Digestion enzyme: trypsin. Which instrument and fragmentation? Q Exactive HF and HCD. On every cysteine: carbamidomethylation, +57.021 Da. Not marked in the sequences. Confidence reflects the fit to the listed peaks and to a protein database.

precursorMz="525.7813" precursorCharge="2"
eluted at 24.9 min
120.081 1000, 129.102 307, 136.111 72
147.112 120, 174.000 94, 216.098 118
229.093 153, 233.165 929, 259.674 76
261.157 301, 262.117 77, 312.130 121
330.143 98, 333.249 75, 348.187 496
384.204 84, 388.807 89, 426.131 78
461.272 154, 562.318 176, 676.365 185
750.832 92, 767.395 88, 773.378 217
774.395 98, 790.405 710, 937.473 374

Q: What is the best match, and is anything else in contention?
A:
1. LFNNTISNK - 99%

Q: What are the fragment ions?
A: F immonium (120.081), a2 (233.165), b7 (790.405), y3 (348.187), y8 (937.473), y1-H2O (129.102), b2 (261.157), b7-NH3 (773.378), y6 (676.365), y5 (562.318), y4 (461.272), NN internal (229.093), NNT-H2O internal (312.130), y1 (147.112), NT internal (216.098), NNT internal (330.143), FN internal (262.117)

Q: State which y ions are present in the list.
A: y1, y3, y4, y5, y6 and y8.